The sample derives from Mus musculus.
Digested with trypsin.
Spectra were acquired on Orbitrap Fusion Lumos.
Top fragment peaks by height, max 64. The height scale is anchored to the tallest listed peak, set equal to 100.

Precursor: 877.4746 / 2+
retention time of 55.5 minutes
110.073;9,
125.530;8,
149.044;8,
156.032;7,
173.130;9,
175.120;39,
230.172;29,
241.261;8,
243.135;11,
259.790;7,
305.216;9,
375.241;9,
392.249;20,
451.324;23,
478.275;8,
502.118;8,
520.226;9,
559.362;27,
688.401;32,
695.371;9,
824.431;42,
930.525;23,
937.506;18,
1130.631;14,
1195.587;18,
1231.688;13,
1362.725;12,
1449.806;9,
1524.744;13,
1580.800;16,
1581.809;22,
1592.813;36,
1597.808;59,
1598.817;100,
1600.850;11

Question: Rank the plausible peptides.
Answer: (+304.21)-SMTAELEELASIR [near certain, 99%]

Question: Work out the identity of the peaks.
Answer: {"y1": 175.120, "y3": 375.241, "y5": 559.362, "y6": 688.401, "y8": 930.525, "y10": 1130.631, "y12": 1362.725, "b1": 392.249, "b4": 695.371, "b5": 824.431, "b6": 937.506, "b8": 1195.587, "whole tag": 305.216}

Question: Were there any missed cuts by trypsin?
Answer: Missed sites: 0.